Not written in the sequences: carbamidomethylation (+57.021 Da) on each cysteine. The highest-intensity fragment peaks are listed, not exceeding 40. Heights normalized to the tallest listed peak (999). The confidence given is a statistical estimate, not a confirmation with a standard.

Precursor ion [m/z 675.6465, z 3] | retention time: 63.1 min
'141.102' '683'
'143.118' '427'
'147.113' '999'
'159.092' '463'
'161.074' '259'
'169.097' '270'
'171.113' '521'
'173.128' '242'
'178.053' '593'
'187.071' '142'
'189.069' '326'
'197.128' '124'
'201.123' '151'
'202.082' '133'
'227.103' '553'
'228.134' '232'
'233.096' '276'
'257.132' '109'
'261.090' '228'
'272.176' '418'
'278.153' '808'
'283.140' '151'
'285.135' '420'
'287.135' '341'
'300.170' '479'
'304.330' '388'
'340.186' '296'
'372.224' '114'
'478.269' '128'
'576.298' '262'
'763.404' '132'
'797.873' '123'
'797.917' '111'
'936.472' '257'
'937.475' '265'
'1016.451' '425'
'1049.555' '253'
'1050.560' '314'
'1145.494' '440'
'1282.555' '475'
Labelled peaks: 147.11 -> y(1) | 278.15 -> y(2) | 478.27 -> y(4) | 1016.45 -> y(8) | 1145.49 -> y(9) | 1282.56 -> y(10) | 797.87 -> y(14)(2+) | 171.11 -> b(2) | 143.12 -> a(2)
Candidate: LGMEAAGIHETCYNSIMK, fairly confident, 90%
Modifications: only the fixed ones
Molecular formula: C85H137N23O28S3
Theoretical neutral mass: 2023.9166 Da
Mass error: +0.6 ppm
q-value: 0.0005
Observed mass: 2023.918 Da
Specificity: one end was not made by the enzyme

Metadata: The digestion used trypsin. Note that the instrument was Q Exactive.